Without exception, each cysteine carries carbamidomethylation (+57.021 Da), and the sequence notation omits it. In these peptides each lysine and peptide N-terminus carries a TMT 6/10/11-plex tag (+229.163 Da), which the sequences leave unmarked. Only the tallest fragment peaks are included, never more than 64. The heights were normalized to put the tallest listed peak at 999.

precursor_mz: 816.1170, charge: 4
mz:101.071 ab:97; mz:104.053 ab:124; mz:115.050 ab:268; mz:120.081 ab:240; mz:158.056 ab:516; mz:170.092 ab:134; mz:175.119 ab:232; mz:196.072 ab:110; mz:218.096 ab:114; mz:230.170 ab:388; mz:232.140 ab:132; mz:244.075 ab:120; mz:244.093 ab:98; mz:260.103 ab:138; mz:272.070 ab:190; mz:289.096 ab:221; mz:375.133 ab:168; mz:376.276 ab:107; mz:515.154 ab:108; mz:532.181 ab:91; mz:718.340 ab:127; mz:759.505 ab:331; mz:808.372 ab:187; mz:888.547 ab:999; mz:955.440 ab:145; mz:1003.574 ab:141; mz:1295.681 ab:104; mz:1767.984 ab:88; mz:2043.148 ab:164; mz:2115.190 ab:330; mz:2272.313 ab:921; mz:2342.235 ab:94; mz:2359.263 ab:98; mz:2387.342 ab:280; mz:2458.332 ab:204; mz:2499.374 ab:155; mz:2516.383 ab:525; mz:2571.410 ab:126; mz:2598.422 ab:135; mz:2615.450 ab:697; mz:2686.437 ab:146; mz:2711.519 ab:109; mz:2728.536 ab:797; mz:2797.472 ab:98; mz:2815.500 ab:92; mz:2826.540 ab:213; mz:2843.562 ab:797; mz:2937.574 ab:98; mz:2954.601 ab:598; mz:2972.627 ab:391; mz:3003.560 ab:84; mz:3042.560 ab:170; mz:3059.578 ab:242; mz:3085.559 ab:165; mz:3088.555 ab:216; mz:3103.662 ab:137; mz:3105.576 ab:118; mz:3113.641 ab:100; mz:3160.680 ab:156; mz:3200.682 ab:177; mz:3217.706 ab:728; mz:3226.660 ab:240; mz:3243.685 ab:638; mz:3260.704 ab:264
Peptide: MMCVGFLSGGVDSCQGDSGGPLSSVEADGR (60%)
Precursor neutral mass: 3260.439 Da
Marked peaks:
m/z 175.119: y1
m/z 232.140: y2
m/z 808.372: b5
m/z 955.440: b6
m/z 101.071: imm Q
m/z 104.053: imm M
m/z 120.081: imm F
m/z 230.170: tag ion

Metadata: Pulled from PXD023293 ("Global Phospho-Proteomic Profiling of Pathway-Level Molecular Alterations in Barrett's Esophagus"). Source species: Homo sapiens. Recorded for this sample: material: esophageal biopsy; multiplexed: Barrett's esophagus, paired adjacent normal and non-Barrett's control biopsies. enzyme=trypsin. The peptides were measured on Q Exactive HF-X. The software merged each recognised isotope cluster into one peak at charge 1.